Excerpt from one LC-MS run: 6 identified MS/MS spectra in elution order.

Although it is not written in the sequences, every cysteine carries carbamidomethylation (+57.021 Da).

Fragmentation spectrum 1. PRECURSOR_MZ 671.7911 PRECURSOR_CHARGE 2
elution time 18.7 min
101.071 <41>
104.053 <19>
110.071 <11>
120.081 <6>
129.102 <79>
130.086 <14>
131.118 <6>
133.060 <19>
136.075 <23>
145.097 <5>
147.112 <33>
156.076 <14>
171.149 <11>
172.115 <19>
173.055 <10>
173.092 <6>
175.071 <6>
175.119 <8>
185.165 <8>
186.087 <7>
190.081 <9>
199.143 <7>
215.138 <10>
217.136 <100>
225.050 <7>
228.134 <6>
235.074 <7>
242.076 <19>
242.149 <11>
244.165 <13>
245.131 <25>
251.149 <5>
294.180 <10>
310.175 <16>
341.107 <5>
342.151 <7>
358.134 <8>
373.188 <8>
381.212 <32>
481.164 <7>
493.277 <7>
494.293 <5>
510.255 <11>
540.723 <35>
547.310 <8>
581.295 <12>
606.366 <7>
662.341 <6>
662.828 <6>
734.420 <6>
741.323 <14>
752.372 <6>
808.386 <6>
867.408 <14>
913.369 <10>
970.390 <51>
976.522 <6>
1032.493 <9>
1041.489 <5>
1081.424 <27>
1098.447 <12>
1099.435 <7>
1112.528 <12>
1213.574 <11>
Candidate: MLQGGDCAESFK
Posterior probability: 99%
Alternatives: none
Mods: only the fixed ones
Peaks accounted for: [(217.136, "a(2)"), (129.102, "y(1)-H2O"), (970.390, "y(9)"), (101.071, "imm(Q)"), (540.723, "y(10)-H2O 2+"), (147.112, "y(1)"), (381.212, "y(3)"), (1081.424, "y(10)-NH3"), (245.131, "b(2)"), (104.053, "imm(M)"), (130.086, "y(1)-NH3"), (741.323, "y(6)"), (581.295, "y(5)"), (1098.447, "y(10)"), (510.255, "y(4)"), (242.149, "int. LQ"), (173.055, "int. GD"), (913.369, "y(8)"), (294.180, "y(2)"), (373.188, "b(3)"), (358.134, "int. QGGD"), (186.087, "int. QG"), (120.081, "imm(F)")]

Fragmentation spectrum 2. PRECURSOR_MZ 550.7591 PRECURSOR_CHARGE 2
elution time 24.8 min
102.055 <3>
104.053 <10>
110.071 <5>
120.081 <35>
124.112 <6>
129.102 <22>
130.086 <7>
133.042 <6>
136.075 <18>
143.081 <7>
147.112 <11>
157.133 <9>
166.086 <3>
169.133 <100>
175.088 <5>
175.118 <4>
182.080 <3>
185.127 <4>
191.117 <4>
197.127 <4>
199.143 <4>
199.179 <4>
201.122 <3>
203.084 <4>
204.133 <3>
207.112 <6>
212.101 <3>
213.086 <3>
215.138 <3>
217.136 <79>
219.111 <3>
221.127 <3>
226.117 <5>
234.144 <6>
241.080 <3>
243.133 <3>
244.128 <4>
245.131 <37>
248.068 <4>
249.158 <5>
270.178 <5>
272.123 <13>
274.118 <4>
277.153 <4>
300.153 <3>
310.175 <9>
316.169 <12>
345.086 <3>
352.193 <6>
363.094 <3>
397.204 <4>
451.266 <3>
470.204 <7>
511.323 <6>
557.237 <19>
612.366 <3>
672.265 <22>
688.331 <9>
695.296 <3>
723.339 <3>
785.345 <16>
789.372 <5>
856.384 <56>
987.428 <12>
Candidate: LMALDSCYK
Posterior probability: 99%
Alternatives: none
Mods: only the fixed ones
Peaks accounted for: [(217.136, "a(2)"), (856.384, "y(7)"), (245.131, "b(2)"), (129.102, "y(1)-H2O"), (672.265, "y(5)"), (557.237, "y(4)"), (136.075, "imm(Y)"), (785.345, "y(6)"), (987.428, "y(8)"), (316.169, "b(3)"), (147.112, "y(1)"), (104.053, "imm(M)"), (310.175, "y(2)"), (157.133, "int. AL-CO"), (470.204, "y(3)"), (130.086, "y(1)-NH3"), (133.042, "imm(C(cam))"), (175.088, "int. MA-CO"), (203.084, "int. MA"), (185.127, "int. AL"), (248.068, "int. SC"), (363.094, "int. DSC"), (300.153, "int. ALD"), (345.086, "int. DSC-H2O")]

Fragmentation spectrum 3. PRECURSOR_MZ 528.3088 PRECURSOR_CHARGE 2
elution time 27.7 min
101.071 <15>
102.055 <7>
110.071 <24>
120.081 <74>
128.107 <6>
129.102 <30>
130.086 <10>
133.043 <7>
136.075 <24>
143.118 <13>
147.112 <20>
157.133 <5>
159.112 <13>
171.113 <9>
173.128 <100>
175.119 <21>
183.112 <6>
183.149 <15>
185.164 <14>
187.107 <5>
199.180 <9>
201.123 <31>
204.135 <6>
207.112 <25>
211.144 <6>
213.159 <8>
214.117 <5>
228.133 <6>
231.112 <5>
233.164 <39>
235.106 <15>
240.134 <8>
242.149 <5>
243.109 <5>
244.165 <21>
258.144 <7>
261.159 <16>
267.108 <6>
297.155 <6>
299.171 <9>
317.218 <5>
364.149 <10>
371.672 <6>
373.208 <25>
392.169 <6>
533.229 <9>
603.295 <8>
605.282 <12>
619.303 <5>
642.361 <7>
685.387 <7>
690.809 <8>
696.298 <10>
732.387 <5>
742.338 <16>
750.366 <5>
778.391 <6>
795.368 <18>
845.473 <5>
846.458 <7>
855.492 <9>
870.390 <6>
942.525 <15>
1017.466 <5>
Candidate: ISGLQEALPK
Posterior probability: 99%
Alternatives: none
Mods: none
Peaks accounted for: [(173.128, "a(2)"), (201.123, "b(2)"), (129.102, "y(1)-H2O"), (244.165, "y(2)"), (147.112, "y(1)"), (101.071, "imm(Q)"), (942.525, "y(9)"), (130.086, "y(1)-NH3"), (855.492, "y(8)"), (299.171, "int. GLQ"), (240.134, "b(3)-H2O"), (258.144, "b(3)"), (685.387, "y(6)"), (102.055, "imm(E)"), (183.112, "b(2)-H2O")]

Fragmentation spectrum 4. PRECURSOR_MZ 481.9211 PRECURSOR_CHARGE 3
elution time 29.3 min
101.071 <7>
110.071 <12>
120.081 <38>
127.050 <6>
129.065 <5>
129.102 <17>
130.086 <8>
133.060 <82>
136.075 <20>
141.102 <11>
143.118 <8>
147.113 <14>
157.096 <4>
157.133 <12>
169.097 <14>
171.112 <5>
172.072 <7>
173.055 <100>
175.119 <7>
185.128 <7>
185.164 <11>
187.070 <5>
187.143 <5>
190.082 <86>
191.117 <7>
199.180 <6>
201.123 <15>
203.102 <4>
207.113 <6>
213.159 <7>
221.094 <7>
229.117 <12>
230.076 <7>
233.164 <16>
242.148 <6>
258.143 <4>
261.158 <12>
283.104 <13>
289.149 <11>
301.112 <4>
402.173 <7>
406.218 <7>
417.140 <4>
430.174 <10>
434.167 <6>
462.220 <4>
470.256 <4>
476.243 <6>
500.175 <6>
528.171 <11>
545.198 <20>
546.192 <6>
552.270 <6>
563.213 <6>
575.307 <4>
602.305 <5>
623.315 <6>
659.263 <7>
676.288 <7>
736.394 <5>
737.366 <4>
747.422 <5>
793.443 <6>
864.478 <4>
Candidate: AGLVYEHVLGEEK
Posterior probability: 90%
Alternatives: none
Mods: none
Peaks accounted for: [(136.075, "imm(Y)"), (129.102, "y(1)-H2O"), (147.113, "y(1)"), (110.071, "imm(H)"), (130.086, "y(1)-NH3"), (406.218, "y(7) 2+"), (101.071, "a(2)"), (552.270, "y(9) 2+"), (476.243, "prec-NH3 3+"), (242.148, "b(3)"), (129.065, "b(2)"), (575.307, "y(5)"), (258.143, "y(2)-H2O"), (462.220, "y(4)"), (203.102, "y(3) 2+")]

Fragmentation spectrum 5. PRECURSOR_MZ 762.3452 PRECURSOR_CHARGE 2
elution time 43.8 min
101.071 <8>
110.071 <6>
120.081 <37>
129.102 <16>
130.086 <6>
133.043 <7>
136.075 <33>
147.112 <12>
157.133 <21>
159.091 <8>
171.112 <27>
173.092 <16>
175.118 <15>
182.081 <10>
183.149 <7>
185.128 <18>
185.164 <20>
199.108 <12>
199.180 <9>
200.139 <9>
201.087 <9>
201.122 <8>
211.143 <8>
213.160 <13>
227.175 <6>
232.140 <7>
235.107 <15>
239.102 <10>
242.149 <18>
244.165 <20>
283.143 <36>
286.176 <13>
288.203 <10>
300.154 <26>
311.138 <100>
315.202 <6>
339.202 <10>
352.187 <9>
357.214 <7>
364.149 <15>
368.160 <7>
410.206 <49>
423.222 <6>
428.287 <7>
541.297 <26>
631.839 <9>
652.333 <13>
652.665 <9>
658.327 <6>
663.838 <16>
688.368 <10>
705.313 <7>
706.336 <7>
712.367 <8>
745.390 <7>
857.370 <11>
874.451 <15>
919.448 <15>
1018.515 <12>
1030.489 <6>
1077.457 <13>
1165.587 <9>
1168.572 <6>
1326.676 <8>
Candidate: DSSCSIWFPEAPK
Posterior probability: 90%
Alternatives: LADFGYSTDMFEK (5%)
Mods: only the fixed ones
Peaks accounted for under the best match: [(120.081, "imm(F)"), (541.297, "y(5)"), (244.165, "y(2)"), (129.102, "y(1)-H2O"), (874.451, "y(7)"), (147.112, "y(1)"), (688.368, "y(6)"), (159.091, "imm(W)"), (133.043, "imm(C(cam))"), (130.086, "y(1)-NH3"), (315.202, "y(3)")]

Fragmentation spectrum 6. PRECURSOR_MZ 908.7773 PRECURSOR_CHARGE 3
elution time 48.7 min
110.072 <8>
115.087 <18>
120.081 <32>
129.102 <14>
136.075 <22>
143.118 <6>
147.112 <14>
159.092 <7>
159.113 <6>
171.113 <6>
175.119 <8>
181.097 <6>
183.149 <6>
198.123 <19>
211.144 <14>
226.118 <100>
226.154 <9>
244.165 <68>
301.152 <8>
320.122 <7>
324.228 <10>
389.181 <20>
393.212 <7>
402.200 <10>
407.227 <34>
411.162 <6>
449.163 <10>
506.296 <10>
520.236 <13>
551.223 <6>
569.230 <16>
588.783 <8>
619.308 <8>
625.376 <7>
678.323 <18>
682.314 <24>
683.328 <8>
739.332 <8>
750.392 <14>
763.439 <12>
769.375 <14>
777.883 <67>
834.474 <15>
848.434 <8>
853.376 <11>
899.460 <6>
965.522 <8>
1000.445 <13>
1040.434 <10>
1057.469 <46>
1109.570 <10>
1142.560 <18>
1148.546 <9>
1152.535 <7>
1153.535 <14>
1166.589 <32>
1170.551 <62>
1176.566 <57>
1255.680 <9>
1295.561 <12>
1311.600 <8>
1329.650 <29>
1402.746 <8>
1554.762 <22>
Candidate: GTHDSAIGNFGIPQYGGSMAGTVVYPK
Posterior probability: 99%
Alternatives: none
Mods: none
Peaks accounted for: [(226.118, "int. PQ"), (244.165, "y(2)"), (777.883, "y(15) 2+"), (1170.551, "b(12)"), (1057.469, "b(11)"), (407.227, "y(3)"), (1166.589, "y(12)"), (120.081, "imm(F)"), (1329.650, "y(13)"), (682.314, "b(7)"), (1554.762, "y(15)"), (136.075, "imm(Y)"), (389.181, "int. PQY"), (198.123, "int. PQ-CO"), (1142.560, "a(12)"), (569.230, "b(6)"), (834.474, "y(8)"), (147.112, "y(1)"), (211.144, "int. IP"), (129.102, "y(1)-H2O"), (1153.535, "b(12)-NH3"), (769.375, "y(15)-NH3 2+"), (520.236, "b(11)-H2O 2+"), (1000.445, "b(10)"), (763.439, "y(7)"), (853.376, "b(9)"), (1040.434, "b(11)-NH3"), (1109.570, "y(11)"), (506.296, "y(4)"), (226.154, "y(2)-H2O"), (110.072, "imm(H)"), (739.332, "b(8)"), (1152.535, "b(12)-H2O"), (171.113, "int. IG"), (143.118, "int. IG-CO"), (551.223, "b(6)-H2O"), (183.149, "int. IP-CO"), (411.162, "b(4)")]

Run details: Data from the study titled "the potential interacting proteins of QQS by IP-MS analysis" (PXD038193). Sample species: Arabidopsis thaliana. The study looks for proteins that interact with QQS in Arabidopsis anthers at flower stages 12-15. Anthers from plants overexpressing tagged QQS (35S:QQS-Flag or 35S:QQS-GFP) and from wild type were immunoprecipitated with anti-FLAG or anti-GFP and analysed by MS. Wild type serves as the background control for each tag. Conditions of this sample: material: anthers; time: flower stage 12-15; genotype: QQS overexpression (35S:QQS-Flag); extract: anti-FLAG immunoprecipitation. Protein cleavage by trypsin. Measured on LTQ (HCD).